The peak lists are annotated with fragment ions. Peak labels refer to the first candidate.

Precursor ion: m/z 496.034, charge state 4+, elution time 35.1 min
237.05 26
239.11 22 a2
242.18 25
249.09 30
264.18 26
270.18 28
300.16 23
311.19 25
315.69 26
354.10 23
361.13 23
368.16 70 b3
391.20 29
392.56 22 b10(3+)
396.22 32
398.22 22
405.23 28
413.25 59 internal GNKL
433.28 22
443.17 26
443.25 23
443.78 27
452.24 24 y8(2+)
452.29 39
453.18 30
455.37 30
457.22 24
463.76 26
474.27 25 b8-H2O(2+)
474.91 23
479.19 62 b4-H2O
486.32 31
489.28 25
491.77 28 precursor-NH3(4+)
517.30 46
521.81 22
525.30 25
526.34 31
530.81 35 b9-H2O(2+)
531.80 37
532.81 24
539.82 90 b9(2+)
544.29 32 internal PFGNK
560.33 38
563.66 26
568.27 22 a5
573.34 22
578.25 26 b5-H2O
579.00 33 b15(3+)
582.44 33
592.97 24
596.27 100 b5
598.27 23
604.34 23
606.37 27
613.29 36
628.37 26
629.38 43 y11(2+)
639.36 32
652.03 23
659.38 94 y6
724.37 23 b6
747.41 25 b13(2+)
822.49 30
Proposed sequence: (ac)-SHTEVKLKIPFGNKLLD (prob. 99%)
Mods: acetylation on the N-terminus
Chemical formula: C91H149N23O26
Calculated monoisotopic mass: 1980.1044 Da
Explained intensity: 40%
Bonds covered: 8 of 16
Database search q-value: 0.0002
Protein's organism: Mus musculus
Measured neutral mass: 1980.107 Da
Order not fixed by the main ion series: S1-T3, E4-V5, L7-I9, G12-N13, K14-L15, L16-D17

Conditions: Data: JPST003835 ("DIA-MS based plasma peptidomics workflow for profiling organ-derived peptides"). The sample under study is from Mus musculus. Recorded for this sample: material: cerebellum; extract: endogenous peptide extract. The experiment did not involve protease digestion of the sample. Acquisition was done on timsTOF HT.